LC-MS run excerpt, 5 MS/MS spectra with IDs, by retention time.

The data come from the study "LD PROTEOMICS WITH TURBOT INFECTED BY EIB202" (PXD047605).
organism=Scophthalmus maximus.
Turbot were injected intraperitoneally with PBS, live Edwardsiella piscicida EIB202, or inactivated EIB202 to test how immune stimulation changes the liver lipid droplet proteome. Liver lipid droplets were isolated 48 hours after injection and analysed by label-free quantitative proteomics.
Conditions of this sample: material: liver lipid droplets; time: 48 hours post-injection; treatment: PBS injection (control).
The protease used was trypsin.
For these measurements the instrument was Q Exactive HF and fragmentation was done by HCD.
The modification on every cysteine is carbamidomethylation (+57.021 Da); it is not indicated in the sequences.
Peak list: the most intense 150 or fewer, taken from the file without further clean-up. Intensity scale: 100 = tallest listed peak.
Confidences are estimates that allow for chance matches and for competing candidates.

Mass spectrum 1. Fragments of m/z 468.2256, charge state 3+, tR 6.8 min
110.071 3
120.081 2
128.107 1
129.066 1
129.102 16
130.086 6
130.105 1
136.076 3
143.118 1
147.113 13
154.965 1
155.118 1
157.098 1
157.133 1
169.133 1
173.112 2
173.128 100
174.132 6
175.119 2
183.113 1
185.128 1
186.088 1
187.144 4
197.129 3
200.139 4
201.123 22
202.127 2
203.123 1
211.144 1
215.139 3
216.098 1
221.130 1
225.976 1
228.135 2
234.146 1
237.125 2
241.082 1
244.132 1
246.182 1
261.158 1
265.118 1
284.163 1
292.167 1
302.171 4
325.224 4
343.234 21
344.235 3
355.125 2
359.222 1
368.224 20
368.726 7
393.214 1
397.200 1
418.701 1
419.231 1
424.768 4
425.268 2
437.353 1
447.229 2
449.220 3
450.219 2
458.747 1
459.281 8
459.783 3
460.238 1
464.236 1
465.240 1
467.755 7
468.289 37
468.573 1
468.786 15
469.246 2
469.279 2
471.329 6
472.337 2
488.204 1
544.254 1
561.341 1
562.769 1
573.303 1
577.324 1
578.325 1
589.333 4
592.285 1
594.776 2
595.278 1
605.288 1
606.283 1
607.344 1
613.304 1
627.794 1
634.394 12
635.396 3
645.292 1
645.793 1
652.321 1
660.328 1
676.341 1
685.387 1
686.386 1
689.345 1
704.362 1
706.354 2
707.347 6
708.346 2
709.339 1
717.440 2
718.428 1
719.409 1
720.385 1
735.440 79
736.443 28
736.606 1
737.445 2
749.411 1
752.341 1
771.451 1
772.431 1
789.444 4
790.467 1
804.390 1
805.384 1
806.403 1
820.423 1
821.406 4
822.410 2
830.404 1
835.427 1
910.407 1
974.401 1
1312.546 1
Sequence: LTTLEEHEM[Oxidation]QR
ID confidence: 90%
Observed mass: 1401.655 Da | Order not fixed by the main ion series: E5-Q10
Ion assignments:
mz,ion
110.071,imm. H
175.119,y1
187.144,a2
197.129,b2-H2O
215.139,b2
544.254,y8++
562.769,y9-CH4SO++
594.776,y9++
595.278,y9++ M+1
645.292,y10++
645.793,y10++ M+1
652.321,y5-CH4SO
806.403,b7-H2O
910.407,y7-CH4SO
974.401,y7

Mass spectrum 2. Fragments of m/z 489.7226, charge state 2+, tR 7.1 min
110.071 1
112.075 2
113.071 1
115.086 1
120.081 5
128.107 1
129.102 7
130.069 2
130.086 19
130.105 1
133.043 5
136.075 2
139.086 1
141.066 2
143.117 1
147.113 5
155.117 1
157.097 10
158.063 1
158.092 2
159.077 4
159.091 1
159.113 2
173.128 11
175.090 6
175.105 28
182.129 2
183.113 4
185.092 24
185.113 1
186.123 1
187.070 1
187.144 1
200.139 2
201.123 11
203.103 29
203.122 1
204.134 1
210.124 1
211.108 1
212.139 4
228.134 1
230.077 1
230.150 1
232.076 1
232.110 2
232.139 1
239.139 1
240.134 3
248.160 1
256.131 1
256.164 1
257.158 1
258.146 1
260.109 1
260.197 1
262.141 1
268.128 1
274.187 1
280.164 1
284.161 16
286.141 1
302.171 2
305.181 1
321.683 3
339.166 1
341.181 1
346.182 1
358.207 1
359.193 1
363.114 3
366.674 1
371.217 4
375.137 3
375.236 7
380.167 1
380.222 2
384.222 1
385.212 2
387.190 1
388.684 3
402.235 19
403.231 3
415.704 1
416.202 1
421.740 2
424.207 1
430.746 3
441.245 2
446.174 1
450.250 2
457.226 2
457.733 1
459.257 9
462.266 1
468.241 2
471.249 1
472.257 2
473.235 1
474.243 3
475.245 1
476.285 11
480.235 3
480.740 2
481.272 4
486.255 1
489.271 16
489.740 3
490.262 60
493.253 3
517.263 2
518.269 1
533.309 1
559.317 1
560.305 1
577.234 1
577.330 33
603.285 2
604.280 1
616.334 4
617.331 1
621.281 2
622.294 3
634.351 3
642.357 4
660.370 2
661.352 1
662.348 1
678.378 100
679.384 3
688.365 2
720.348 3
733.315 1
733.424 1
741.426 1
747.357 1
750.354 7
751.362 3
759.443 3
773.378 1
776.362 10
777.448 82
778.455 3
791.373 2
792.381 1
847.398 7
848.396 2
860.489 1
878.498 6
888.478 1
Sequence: MACVDPGTK
ID confidence: 90%
Observed mass: 977.431 Da | Order not fixed by the main ion series: none
Ion assignments:
mz,ion
129.102,y1-H2O
130.086,y1-NH3
130.105,y1-H2O M+1
133.043,imm. C(cam)
147.113,y1
175.090,a2
230.150,y2-H2O
248.160,y2
305.181,y3
363.114,b3
380.167,y7-NH3++
384.222,y4-H2O
385.212,y4-NH3
388.684,y7++
402.235,y4
424.207,y8++
517.263,y5
518.269,y5 M+1
616.334,y6
776.362,y7
847.398,y8
848.396,y8 M+1
Probable second peptide in the scan: TTVTTTTVR [z=2] - b2 203.103, y2 274.187, b3 302.171, y3 375.236, y4 476.285, y5 577.330, y6 678.378, y7 777.448, y8 878.498

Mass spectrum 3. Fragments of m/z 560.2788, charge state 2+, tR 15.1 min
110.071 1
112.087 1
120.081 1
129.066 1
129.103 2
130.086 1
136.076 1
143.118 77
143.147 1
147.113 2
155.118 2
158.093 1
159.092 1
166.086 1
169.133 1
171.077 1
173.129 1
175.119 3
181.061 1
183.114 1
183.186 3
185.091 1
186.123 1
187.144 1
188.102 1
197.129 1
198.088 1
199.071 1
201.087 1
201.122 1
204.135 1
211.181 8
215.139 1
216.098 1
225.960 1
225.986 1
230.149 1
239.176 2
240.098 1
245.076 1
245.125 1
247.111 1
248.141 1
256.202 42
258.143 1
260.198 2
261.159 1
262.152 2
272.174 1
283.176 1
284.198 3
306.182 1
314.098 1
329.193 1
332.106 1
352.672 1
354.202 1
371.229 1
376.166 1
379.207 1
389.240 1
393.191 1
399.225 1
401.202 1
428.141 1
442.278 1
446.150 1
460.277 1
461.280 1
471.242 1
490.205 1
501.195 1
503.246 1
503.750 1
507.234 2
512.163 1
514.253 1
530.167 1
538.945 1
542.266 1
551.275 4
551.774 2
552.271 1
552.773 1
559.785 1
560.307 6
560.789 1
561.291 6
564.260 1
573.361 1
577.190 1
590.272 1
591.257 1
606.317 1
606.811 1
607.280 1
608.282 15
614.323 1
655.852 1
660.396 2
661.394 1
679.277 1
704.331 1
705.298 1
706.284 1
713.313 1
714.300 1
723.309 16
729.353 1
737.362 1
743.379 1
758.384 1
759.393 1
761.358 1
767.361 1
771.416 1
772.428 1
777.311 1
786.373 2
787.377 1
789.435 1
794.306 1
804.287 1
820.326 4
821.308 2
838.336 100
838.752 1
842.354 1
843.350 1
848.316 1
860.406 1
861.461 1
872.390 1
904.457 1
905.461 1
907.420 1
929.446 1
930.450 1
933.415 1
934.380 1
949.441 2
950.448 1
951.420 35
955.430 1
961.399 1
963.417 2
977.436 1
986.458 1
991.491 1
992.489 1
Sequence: QSDESLAEIK
ID confidence: 90%
Observed mass: 1118.543 Da | Order not fixed by the main ion series: none
Ion assignments:
mz,ion
129.103,y1-H2O
130.086,y1-NH3
147.113,y1
188.102,a2
198.088,b2-H2O
199.071,b2-NH3
216.098,b2
260.198,y2
314.098,b3-NH3
371.229,y3-H2O
389.240,y3
460.277,y4
461.280,y4 M+1
530.167,b5-NH3
551.275,precursor-H2O++
551.774,precursor-H2O++ M+1
552.271,precursor-H2O++ M+2
552.773,precursor-H2O++ M+3
573.361,y5
660.396,y6
661.394,y6 M+1
713.313,b7-H2O
714.300,b7-NH3
771.416,y7-H2O
789.435,y7
842.354,b8-H2O
843.350,b8-H2O M+1
904.457,y8
905.461,y8 M+1
955.430,b9-H2O
991.491,y9
992.489,y9 M+1
Probable second peptide in the scan: IFRDGEDSGPYDGPR [z=3] - y1 175.119, b2 261.159, y2 272.174, y3 329.193, y5 607.280, y7 761.358, y9 963.417, b9 977.436

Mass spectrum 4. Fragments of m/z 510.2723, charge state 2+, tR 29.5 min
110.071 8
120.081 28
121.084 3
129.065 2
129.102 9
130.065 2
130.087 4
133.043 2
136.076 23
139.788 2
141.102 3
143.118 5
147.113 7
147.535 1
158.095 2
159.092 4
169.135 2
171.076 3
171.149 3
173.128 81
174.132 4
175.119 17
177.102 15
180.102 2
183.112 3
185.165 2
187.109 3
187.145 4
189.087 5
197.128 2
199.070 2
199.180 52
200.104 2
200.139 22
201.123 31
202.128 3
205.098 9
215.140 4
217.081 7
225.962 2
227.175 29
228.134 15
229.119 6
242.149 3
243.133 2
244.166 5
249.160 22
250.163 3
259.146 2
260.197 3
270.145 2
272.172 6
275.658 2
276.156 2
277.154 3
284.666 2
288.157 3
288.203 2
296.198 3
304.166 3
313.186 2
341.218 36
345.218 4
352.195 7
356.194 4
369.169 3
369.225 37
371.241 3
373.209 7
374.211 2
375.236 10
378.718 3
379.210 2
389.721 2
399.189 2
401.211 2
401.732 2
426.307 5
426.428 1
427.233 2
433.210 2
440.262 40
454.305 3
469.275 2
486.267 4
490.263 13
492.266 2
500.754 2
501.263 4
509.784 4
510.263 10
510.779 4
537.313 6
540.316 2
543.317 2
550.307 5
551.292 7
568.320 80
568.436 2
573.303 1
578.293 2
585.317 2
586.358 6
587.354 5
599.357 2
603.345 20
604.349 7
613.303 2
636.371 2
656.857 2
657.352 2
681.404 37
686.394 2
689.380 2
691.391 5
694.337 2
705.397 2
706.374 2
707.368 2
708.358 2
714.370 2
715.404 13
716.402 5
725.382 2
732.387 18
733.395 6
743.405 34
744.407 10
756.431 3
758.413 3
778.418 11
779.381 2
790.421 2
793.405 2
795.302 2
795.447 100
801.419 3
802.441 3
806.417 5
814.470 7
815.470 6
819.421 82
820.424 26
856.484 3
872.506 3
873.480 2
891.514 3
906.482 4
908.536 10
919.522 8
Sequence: SLSELDSLR
ID confidence: 99%
Observed mass: 1018.530 Da | Order not fixed by the main ion series: S1-L2
Ion assignments:
mz,ion
158.095,y1-NH3
173.128,a2
174.132,a2 M+1
175.119,y1
183.112,b2-H2O
201.123,b2
202.128,b2 M+1
270.145,b3-H2O
288.157,b3
288.203,y2
375.236,y3
399.189,b4-H2O
401.211,y7-H2O++
490.263,y4
501.263,precursor-H2O++
603.345,y5
604.349,y5 M+1
714.370,y6-H2O
732.387,y6
733.395,y6 M+1
801.419,y7-H2O
819.421,y7
820.424,y7 M+1
Probable second peptide in the scan: GFVEIQTPK [z=2] - y1 147.113, b2 205.098, y2 244.166, b3 304.166, b4 433.210, y5 586.358, y6 715.404, y7 814.470

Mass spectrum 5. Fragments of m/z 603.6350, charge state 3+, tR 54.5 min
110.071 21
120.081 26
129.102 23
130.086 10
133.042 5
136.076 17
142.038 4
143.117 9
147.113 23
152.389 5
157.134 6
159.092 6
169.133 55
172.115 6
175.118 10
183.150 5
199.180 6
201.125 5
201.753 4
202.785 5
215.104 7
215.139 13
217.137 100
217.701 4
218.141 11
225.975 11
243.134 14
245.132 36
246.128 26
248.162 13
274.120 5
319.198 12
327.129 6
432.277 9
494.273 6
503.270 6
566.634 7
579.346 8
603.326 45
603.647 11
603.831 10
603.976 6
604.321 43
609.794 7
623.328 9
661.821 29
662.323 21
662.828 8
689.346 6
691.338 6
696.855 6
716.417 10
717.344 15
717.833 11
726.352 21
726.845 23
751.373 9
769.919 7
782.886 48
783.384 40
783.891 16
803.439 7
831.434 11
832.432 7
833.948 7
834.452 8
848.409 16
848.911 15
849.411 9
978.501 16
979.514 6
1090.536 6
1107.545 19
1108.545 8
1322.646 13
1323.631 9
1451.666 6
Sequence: IMLESQEFDHFLATK
ID confidence: 99%
Observed mass: 1807.883 Da | Order not fixed by the main ion series: S5-Q6
Ion assignments:
mz,ion
110.071,imm. H
120.081,imm. F
129.102,y1-H2O
130.086,y1-NH3
147.113,y1
215.139,int(LE-CO)
217.137,a2
218.141,a2 M+1
243.134,int(LE)
245.132,b2
248.162,y2
319.198,y3
432.277,y4
579.346,y5
609.794,y10-NH3++
661.821,y11++
662.323,y11++ M+1
662.828,y11++ M+2
716.417,y6
717.344,y12-H2O++
717.833,y12-NH3++
726.352,y12++
782.886,y13++
783.384,y13++ M+1
783.891,y13++ M+2
831.434,y7
832.432,y7 M+1
848.409,y14++
848.911,y14++ M+1
849.411,y14++ M+2
978.501,y8
1090.536,y9-NH3
1107.545,y9
1108.545,y9 M+1
1322.646,y11
1451.666,y12